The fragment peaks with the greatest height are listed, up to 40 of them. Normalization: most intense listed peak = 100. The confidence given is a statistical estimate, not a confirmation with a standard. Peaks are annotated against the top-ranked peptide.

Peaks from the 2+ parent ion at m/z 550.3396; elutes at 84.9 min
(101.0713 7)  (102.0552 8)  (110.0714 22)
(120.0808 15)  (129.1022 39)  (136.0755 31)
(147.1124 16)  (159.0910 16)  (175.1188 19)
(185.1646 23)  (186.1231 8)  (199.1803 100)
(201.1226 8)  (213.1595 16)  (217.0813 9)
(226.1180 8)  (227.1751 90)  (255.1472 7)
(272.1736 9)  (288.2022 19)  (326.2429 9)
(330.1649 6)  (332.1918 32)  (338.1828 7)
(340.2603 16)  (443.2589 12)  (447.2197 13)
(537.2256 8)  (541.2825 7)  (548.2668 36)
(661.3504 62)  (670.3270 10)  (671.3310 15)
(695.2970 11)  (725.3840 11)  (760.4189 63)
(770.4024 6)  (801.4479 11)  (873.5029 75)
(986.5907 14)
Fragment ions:
147.1124,y1
332.1918,y3
447.2197,y4
548.2668,y5
661.3504,y6
760.4189,y7
873.5029,y8
986.5907,y9
227.1751,b2
340.2603,b3
129.1022,y1-H2O
199.1803,a2
185.1646,int. IV-CO
213.1595,int. IV
217.0813,int. TD
326.2429,int. LIV
330.1649,int. ITD
101.0713,Imm-Q
Candidate: ILIVITDGQK
P(correct): 99%
Also possible: none in contention
Modified residues: none
Theoretical neutral mass: 1098.6649 Da
Protein match: Integrin alpha-D (Itgad, Q3V0T4)
Neutral mass: 1098.665 Da
Order not shown by the fragments: G8-Q9

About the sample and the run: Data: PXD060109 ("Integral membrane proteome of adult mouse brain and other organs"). The biological source of the sample is Mus musculus. Conditions of this sample: genotype: wild type; material: spleen; extract: integral membrane fraction (carbonate-extracted); time: adult. Proteolysis: trypsin.